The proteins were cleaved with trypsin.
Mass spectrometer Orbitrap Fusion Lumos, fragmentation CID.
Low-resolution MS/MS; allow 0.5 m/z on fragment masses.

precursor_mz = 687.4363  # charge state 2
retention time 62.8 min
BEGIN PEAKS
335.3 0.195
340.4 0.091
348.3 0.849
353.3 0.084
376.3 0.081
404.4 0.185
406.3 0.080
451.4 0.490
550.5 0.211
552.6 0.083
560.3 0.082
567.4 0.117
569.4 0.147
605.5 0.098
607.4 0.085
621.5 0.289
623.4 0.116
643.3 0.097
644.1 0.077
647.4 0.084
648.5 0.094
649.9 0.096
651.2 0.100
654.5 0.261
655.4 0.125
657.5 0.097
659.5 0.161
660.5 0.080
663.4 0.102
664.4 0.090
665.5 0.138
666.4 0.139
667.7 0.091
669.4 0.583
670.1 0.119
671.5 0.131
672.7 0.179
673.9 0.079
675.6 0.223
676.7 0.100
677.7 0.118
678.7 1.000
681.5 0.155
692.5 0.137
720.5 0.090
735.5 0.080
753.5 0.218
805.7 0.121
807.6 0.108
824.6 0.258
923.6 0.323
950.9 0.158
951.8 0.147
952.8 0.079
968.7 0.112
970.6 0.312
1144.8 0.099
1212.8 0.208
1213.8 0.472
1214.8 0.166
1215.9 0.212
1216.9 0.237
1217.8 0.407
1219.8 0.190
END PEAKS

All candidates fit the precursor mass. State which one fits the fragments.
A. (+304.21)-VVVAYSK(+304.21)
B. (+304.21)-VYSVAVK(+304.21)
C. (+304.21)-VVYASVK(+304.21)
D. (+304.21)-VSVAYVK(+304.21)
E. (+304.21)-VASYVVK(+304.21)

B, that is, (+304.21)-VYSVAVK(+304.21). Count the b and y ions that match: 5 for A, 12 for B, 7 for C, 6 for D and 8 for E.

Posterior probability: 98%
Fragment assignments:
376.3,a1
404.4,b1
451.4,y1
550.5,y2
567.4,b2
621.5,y3
654.5,b3
655.4,b3 isotope
678.7,prec-H2O++
720.5,y4
735.5,b4-H2O
753.5,b4
807.6,y5
824.6,b5
923.6,b6
970.6,y6